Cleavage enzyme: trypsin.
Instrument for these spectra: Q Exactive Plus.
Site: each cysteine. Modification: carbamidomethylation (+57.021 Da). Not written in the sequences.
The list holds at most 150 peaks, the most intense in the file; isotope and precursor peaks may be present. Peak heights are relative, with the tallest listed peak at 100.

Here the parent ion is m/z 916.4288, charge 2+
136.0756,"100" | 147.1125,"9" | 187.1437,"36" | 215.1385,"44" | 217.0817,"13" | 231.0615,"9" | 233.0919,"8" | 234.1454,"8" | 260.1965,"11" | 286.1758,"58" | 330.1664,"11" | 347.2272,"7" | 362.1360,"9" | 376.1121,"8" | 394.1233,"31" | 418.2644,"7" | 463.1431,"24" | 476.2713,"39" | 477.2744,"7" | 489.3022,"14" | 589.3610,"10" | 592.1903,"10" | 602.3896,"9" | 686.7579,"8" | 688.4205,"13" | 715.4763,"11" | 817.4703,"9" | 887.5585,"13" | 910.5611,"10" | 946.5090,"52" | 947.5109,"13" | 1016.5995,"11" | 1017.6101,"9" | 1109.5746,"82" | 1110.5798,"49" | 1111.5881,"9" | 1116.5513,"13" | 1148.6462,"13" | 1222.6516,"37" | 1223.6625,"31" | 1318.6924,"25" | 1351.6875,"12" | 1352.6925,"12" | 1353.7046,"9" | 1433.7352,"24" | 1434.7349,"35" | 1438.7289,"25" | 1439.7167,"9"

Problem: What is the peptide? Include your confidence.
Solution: DDYSELYEEVLSEIK
Confidence: very strong

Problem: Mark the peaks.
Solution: 136.0756 imm Y, 147.1125 y1, 217.0817 int(SE), 231.0615 b2, 260.1965 y2, 330.1664 int(SEL), 376.1121 b3-18, 394.1233 b3, 463.1431 b4-18, 476.2713 y4, 477.2744 y4 M+1, 589.3610 y5, 592.1903 b5-18, 688.4205 y6, 817.4703 y7, 946.5090 y8, 947.5109 y8 M+1, 1109.5746 y9, 1110.5798 y9 M+1, 1111.5881 y9 M+2, 1222.6516 y10, 1223.6625 y10 M+1, 1351.6875 y11, 1352.6925 y11 M+1, 1353.7046 y11 M+2, 1438.7289 y12
Looks chimeric with: TLALDGNMETALLAALSK [z=2] - 215.1385 b2, 234.1454 y2, 286.1758 b3, 347.2272 y3, 418.2644 y4, 489.3022 y5, 602.3896 y6, 887.5585 y9, 1016.5995 y10, 1433.7352 y14